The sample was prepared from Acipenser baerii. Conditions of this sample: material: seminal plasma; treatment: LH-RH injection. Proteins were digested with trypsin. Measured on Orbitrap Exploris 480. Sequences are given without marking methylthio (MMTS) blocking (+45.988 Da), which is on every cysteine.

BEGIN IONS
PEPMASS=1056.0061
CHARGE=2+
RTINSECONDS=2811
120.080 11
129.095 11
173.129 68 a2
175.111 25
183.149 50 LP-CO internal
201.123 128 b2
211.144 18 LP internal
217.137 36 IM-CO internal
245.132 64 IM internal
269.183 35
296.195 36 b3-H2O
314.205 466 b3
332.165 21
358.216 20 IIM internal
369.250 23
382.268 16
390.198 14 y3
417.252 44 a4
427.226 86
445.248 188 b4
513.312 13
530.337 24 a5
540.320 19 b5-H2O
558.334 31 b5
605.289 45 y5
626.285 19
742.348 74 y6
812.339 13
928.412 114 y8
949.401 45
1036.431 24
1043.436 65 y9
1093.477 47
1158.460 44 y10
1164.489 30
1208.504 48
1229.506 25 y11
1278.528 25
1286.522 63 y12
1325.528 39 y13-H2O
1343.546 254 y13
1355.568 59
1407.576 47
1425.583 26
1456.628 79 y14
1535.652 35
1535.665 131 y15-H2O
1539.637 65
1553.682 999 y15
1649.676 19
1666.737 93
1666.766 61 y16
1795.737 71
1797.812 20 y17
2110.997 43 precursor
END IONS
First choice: SIIMLPIGGADDGEHSQNEK 0.99
Mods: none
Elemental formula: C88H143N25O33S
Error: -1.2 ppm
Share of listed intensity explained: 78%
Backbone bonds with an ion: 14 of 19
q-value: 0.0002
Precursor neutral mass: 2109.998 Da
Stretches of unproven order: S1-I2, G13-E14, S16-Q17, N18-K20